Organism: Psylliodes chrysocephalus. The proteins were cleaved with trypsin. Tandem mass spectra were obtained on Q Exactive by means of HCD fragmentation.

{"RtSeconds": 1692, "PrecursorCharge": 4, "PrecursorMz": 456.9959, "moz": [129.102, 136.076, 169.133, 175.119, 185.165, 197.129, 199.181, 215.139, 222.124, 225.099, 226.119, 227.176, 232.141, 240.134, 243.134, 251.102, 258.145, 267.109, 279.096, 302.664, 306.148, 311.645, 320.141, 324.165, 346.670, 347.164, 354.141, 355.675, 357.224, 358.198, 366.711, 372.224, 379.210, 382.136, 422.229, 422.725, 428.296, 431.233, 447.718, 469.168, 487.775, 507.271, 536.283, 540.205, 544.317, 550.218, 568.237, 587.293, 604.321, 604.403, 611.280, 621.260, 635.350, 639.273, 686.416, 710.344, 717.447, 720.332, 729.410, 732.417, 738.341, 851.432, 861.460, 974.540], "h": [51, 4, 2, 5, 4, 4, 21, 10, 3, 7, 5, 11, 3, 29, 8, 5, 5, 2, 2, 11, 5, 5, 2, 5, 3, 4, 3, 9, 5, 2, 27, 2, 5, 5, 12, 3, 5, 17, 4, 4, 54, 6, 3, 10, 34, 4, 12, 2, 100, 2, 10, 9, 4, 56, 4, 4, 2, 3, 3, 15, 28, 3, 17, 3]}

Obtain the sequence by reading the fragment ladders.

With m/z 456.9959 and charge 4+, the precursor has a neutral mass of 1823.954 Da.

y ions in order from the C-terminus, measured from water plus a proton (19.018):
y1 175.119: +156.101 = R
y2 232.141: +57.022 = G
y3 379.210: +147.069 = F
y4 507.271: +128.061 = Q
y5 604.321: +97.050 = P
y6 732.417: +128.096 = K
y7 861.460: +129.043 = E
y8 974.540: +113.080 = L/I
From the final y ion to the full peptide (MH+): 850.42 = residues left unassigned

b series from the N-terminal end, starting value H+ (1.007):
b ion 324.165: +323.158 = possibly H + W
b ion 568.237: +244.072 = possibly D + E, or M(+15.99) + P
b ion 639.273: +71.036 = A
b ion 738.341: +99.068 = V
b ion 851.432: +113.091 = L/I

Together the steps give {323.158}{244.072}AVLLEKPQFGR, with each open stretch written as its mass. Any L could be I.

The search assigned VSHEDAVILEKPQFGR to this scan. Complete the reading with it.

VSH weighs 323.159, for the gap of 323.158.
ED weighs 244.070, for the gap of 244.072.
The whole peptide comes to 1823.953 Da, against 1823.954 measured.

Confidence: almost certain
Fragment matches:
m/z 175.12: y_1+
m/z 232.14: y_2+
m/z 379.21: y_3+
m/z 507.27: y_4+
m/z 604.32: y_5+
m/z 302.66: y_5++
m/z 732.42: y_6+
m/z 366.71: y_6++
m/z 861.46: y_7+
m/z 431.23: y_7++
m/z 974.54: y_8+
m/z 487.78: y_8++
m/z 544.32: y_9++
m/z 324.17: b_3+
m/z 568.24: b_5+
m/z 639.27: b_6+
m/z 320.14: b_6++
m/z 738.34: b_7+
m/z 851.43: b_8+
m/z 587.29: y_5-NH3+
m/z 358.20: y_6-NH3++
m/z 422.23: y_7-H2O++
m/z 621.26: b_6-H2O+
m/z 720.33: b_7-H2O+
m/z 611.28: a_6+
m/z 710.34: a_7+
m/z 199.18: int(IL-CO)
m/z 215.14: int(LE-CO)
m/z 225.10: int(SH)
m/z 226.12: int(PQ)
m/z 227.18: int(IL)
m/z 240.13: int(EK-H2O)
m/z 243.13: int(LE)
m/z 258.15: int(EK)
m/z 267.11: int(HE)
m/z 354.14: int(SHE)
m/z 382.14: int(HED)
m/z 469.17: int(SHED)